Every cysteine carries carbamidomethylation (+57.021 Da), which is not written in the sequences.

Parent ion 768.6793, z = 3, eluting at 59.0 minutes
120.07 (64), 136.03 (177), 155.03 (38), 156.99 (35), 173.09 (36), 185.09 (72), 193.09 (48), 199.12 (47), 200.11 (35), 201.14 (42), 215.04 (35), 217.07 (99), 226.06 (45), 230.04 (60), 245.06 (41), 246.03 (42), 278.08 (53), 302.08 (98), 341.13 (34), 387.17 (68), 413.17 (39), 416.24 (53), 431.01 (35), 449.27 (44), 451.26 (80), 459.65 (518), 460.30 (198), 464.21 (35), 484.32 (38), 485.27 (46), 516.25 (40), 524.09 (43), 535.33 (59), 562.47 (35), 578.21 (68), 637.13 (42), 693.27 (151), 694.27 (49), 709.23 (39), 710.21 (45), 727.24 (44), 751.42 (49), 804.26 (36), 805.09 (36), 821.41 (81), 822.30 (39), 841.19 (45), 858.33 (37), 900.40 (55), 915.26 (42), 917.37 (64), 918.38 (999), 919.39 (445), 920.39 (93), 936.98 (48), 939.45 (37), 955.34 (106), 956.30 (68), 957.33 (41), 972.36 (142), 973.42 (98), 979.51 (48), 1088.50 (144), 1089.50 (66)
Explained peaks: y7 (918.38); y7^2 (459.65); y7 isotope (919.39); Y immonium (136.03); y5 (693.27); y9 (1088.50); b9 (972.36); b9-NH3 (955.34); b9 isotope (973.42); y6 (821.41); y1 (185.09); y4 (578.21); b9-NH3 isotope (956.30); y9 isotope (1089.50); F immonium (120.07); b10^2 (535.33); y7-H2O (900.40); b3 (278.08); y5 isotope (694.27); a2 (193.09); b7-NH3 (710.21); y3 (449.27); b7 (727.24); y8^2 (516.25); a4 (413.17); b7-H2O (709.23); y6 isotope (822.30); b8 (858.33); y6-NH3 (804.26)
Shortlist: {"YGGYNTAMNPFGIPQDEYTR[Label:13C(6)15N(4)]": "99%"}
Modified residues: a heavy SILAC label on R20; Theoretical neutral mass: 2303.0193 Da; Error: -1.4 ppm; Intensity explained: 67%; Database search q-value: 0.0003; Protein: DNA damage-inducible protein 1 (DDI1, P40087); Protein positions: 141-160

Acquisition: Organism of origin: Saccharomyces cerevisiae. Sample conditions: material: chromatin fraction. The protease here was trypsin. Fragmentation by HCD; spectra measured on Orbitrap Fusion. Fragments were measured at unit resolution, so match them within 0.5 m/z.